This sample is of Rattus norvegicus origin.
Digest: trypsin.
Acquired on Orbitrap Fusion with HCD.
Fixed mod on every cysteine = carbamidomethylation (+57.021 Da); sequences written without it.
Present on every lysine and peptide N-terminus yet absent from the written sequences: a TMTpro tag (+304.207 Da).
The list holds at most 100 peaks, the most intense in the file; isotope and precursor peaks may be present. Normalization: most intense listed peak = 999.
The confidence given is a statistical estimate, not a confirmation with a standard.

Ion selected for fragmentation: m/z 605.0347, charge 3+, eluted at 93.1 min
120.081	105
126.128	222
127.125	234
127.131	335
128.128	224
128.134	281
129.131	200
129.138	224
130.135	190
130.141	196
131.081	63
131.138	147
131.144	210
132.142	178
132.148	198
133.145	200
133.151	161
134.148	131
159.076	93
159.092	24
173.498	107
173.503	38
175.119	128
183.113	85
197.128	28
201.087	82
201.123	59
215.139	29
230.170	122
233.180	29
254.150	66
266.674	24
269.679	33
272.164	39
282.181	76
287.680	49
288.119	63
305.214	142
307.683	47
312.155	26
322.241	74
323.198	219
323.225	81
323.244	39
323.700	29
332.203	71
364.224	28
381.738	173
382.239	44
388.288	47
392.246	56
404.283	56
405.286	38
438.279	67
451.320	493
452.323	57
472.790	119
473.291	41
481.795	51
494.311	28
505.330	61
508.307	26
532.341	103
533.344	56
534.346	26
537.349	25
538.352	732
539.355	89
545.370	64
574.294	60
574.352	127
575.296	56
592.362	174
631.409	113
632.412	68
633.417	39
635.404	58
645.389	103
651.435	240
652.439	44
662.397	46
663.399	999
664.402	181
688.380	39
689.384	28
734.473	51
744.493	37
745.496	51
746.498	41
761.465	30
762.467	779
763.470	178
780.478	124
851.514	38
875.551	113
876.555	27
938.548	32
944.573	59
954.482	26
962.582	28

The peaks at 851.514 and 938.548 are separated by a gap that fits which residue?
Subtraction gives 87.034, which matches the residue mass of serine (S) (87.032).

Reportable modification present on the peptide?
No reportable modification.

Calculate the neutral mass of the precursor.
By the relation M = (m/z − 1.00728) × 3, M is 1812.082 Da.

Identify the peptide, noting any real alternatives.
SLSAVLSAELSK
Confidence in the match: confident
Alternatives: nothing close

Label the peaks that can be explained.
  451.320 y1+
  538.352 y2+
  269.679 y2++
  651.435 y3+
  780.478 y4+
  851.514 y5+
  938.548 y6+
  392.246 b1+
  505.330 b2+
  592.362 b3+
  663.399 b4+
  762.467 b5+
  875.551 b6+
  962.582 b7+
  381.738 y4-H2O++
  574.352 b3-H2O+
  645.389 b4-H2O+
  944.573 b7-H2O+
  635.404 a4+
  734.473 a5+
  131.081 internal SA-CO
  159.076 internal SA
  183.113 internal LS-H2O
  201.087 internal AE
  201.123 internal LS
  288.119 internal SAE
  305.214 whole tag
  126.128 tag reporter
  127.125 tag reporter
  127.131 tag reporter
  128.128 tag reporter
  128.134 tag reporter
  129.131 tag reporter
  129.138 tag reporter
  130.135 tag reporter
  130.141 tag reporter
  131.138 tag reporter
  131.144 tag reporter
  132.142 tag reporter
  132.148 tag reporter
  133.145 tag reporter
  133.151 tag reporter
  134.148 tag reporter
  382.239 y4-H2O++ iso1
  452.323 y1+ iso1
  539.355 y2+ iso1
  652.439 y3+ iso1
  664.402 b4+ iso1
  763.470 b5+ iso1
  876.555 b6+ iso1

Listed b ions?
b1, b2, b3, b4, b5, b6 and b7.

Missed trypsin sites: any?
None.

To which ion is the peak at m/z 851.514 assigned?
Peak at m/z 851.514, assigned y5+: the last 5 residues (AELSK), charge 1+.

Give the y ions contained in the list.
y1, y2, y3, y4, y5 and y6.